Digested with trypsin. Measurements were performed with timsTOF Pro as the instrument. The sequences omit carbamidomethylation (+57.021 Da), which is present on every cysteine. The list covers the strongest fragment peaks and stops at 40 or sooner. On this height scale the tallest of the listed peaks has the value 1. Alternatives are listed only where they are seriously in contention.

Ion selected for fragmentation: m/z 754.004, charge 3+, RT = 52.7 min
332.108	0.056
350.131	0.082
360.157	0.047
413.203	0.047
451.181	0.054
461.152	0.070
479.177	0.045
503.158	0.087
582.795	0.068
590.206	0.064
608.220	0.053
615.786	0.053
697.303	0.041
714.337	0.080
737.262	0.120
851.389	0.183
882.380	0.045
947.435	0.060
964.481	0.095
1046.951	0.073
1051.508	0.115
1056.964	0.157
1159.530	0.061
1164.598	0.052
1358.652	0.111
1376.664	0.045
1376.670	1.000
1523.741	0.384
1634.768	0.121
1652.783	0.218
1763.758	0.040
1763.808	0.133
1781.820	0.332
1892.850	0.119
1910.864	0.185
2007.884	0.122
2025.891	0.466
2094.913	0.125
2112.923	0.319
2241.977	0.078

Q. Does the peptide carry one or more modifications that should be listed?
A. No, none to report.

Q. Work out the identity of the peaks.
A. 714.337 is y6+, 851.389 is y7+ +H, 964.481 is y8+ +L, 1051.508 is y9+ +S, 1164.598 is y10+ +L, 582.795 is y10++, 1376.670 is y12+ +PD, 1523.741 is y13+ +F, 1652.783 is y14+ +E, 1781.820 is y15+ +E, 1910.864 is y16+ +E, 2025.891 is y17+ +D, 2112.923 is y18+ +S, 1056.964 is y18++, 350.131 is b3+ +FSD, 479.177 is b4+ +E, 608.220 is b5+ +E, 737.262 is b6+ +E, 697.303 is y6-NH3+, 1358.652 is y12-H2O+, 1634.768 is y14-H2O+, 1763.808 is y15-H2O+, 1892.850 is y16-H2O+, 2007.884 is y17-H2O+, 2094.913 is y18-H2O+, 590.206 is b5-H2O+, 451.181 is a4+, 332.108 is int. SDE, 360.157 is int. FPD, 413.203 is int. PDLS, 461.152 is int. SDEE, 503.158 is int. DEEE

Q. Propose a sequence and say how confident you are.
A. FSDEEEFPDLSLHNNHMAK [0.99]

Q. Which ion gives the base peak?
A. That's y12+ at m/z 1376.670, in other words the last 12 residues (PDLSLHNNHMAK), charge 1+.

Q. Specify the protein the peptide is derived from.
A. creatine kinase (ckm1, B5DGN9, Salmo salar), residues 13 to 31; the same sequence is also encoded elsewhere (other genes: 1).